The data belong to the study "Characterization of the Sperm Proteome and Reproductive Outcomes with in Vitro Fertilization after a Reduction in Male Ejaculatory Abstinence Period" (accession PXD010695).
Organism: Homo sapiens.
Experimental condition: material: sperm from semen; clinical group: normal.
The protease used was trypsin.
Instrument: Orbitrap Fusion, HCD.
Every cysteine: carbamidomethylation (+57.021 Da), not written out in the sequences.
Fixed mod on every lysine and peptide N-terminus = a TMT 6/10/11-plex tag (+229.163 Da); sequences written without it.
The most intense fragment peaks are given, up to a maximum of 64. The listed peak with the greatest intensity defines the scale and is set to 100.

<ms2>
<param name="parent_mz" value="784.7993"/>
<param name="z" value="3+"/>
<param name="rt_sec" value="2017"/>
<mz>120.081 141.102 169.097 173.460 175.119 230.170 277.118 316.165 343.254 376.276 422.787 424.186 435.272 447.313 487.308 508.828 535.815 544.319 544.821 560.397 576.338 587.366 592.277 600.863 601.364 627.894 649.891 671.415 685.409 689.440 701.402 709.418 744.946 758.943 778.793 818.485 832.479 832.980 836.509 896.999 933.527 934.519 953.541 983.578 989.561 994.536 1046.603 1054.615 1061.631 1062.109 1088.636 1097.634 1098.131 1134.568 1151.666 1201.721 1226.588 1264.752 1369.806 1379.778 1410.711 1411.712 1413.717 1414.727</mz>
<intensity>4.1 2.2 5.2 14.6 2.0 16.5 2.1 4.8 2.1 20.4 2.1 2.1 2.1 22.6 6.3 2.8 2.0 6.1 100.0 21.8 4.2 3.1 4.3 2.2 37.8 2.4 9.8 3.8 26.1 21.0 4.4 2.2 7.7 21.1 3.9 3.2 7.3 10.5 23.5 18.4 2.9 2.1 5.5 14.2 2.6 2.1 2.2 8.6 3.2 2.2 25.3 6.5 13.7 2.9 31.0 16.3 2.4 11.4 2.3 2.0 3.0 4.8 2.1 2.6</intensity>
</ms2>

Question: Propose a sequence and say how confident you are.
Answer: SGKLEDIPAFFELAK
Confidence: 0.99

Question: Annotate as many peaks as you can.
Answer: 120.081 is imm F | 141.102 is int(PA-CO) | 169.097 is int(PA) | 230.170 is intact tag | 277.118 is int(FE) | 316.165 is int(PAF) | 376.276 is y1 | 422.787 is b4^2 | 424.186 is int(FFE) | 447.313 is y2 | 487.308 is b5^2 | 535.815 is b6-H2O^2 | 544.821 is b6^2 | 560.397 is y3 | 576.338 is y8^2 | 592.277 is int(PAFFE) | 601.364 is b7^2 | 649.891 is b8^2 | 685.409 is b9^2 | 689.440 is y4 | 758.943 is b10^2 | 778.793 is p-H2O^3 | 832.479 is b11^2 | 832.980 is b11^2+i | 836.509 is y5 | 896.999 is b12^2 | 953.541 is b13^2 | 983.578 is y6 | 1054.615 is y7 | 1088.636 is b6 | 1151.666 is y8 | 1201.721 is b7 | 1264.752 is y9 | 1369.806 is b9 | 1379.778 is y10

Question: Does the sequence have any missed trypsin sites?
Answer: 1, located after K3.